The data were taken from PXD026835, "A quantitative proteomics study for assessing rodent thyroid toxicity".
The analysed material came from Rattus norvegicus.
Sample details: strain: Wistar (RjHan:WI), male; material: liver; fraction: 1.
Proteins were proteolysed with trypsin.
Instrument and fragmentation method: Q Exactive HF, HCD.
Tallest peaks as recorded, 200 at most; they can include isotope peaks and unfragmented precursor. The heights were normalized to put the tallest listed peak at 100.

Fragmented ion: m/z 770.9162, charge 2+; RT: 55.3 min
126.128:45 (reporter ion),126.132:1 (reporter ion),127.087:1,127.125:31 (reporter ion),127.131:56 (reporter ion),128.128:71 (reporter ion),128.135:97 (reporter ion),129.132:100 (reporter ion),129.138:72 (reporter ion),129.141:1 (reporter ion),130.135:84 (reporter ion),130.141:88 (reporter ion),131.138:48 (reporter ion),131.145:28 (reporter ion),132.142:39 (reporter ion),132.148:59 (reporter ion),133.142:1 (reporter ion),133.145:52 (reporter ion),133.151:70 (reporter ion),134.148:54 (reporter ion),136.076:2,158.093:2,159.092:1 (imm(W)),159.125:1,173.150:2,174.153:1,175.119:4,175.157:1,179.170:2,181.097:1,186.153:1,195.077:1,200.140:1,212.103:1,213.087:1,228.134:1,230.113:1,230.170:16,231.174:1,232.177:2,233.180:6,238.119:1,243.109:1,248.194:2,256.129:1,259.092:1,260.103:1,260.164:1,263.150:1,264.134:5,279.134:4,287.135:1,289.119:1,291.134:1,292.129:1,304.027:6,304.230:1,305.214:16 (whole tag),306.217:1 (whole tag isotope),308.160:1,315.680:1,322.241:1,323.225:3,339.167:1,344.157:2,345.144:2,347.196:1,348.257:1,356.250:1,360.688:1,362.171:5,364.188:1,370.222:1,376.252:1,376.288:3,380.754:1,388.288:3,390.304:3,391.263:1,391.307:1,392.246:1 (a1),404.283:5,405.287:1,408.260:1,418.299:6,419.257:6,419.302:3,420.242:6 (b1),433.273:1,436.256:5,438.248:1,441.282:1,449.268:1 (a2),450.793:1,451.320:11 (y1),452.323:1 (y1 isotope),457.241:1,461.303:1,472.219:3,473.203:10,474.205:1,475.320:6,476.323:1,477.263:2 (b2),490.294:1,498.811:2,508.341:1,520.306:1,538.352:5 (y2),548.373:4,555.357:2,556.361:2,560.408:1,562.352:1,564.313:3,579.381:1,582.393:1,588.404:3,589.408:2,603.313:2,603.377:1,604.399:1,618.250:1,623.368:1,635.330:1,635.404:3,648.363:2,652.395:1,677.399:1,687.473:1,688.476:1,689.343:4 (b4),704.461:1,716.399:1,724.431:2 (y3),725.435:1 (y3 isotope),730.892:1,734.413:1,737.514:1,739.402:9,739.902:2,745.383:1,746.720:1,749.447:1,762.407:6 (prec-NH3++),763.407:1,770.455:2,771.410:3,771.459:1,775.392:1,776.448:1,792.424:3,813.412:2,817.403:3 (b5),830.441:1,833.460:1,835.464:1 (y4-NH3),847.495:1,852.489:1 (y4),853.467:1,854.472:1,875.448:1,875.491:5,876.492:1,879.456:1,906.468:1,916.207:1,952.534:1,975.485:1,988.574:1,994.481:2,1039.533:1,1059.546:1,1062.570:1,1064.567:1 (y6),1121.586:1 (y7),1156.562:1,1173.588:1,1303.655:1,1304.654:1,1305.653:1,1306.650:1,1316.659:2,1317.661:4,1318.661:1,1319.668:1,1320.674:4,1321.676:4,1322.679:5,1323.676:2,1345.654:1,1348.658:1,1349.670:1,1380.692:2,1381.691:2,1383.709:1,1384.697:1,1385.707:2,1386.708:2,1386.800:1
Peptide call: (tmtpro)-N(deam)GPDQWSK(tmtpro) 0.98
Modifications: a TMTpro tag on the N-terminus, deamidation on N1 and a TMTpro tag on K8
Share of listed intensity explained: 78%
Backbone bonds with an ion: 6 of 7
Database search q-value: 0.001
Measured neutral mass: 1539.818 Da
Residues whose order the peaks leave open: P3-D4